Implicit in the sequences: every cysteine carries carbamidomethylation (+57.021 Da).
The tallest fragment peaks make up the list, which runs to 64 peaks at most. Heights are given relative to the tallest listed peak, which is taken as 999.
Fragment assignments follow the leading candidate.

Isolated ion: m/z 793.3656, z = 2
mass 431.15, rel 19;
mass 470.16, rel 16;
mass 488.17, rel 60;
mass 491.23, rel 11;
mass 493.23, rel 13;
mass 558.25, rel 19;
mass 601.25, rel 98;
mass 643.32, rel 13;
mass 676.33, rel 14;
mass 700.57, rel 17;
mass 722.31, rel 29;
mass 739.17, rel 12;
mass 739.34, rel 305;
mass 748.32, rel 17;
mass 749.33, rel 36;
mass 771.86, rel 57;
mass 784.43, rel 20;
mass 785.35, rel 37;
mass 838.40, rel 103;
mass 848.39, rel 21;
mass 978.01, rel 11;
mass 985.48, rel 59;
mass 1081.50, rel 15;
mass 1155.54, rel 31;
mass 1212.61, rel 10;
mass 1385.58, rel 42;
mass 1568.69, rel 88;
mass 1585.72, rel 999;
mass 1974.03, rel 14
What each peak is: 1585.72: precursor | 739.34: y6 | 838.40: y7 | 601.25: b7 | 488.17: b6 | 985.48: y8 | 722.31: y6-NH3 | 431.15: b5 | 748.32: b8 | 470.16: b6-H2O | 1081.50: b11 | 493.23: y8++ | 1212.61: y11
Peptide: (+43.01)-GASDGGLFVPHSENR (confidence 0.85)
Modified residues: carbamylation on the N-terminus
Theoretical neutral mass: 1584.7281 Da
Source protein: Large ribosomal subunit protein uL18 C-terminal eukaryotes domain-containing protein (PDIGIT_LOCUS5438, A0A9W4UAL3)
Position in protein: 168-182
Observed mass: 1584.717 Da
Stretches of unproven order: G1-D4, P10-H11, S12-R15

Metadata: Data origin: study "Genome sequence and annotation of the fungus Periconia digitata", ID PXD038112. In terms of species, the sample is from Periconia digitata. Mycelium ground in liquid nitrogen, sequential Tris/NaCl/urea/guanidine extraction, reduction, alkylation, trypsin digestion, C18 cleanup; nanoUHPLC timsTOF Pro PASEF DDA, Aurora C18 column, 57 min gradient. Sample conditions: strain: Y3 (CNCM I-4278); material: mycelium. The peptides come from proteins digested with trypsin. Data acquired on timsTOF Pro.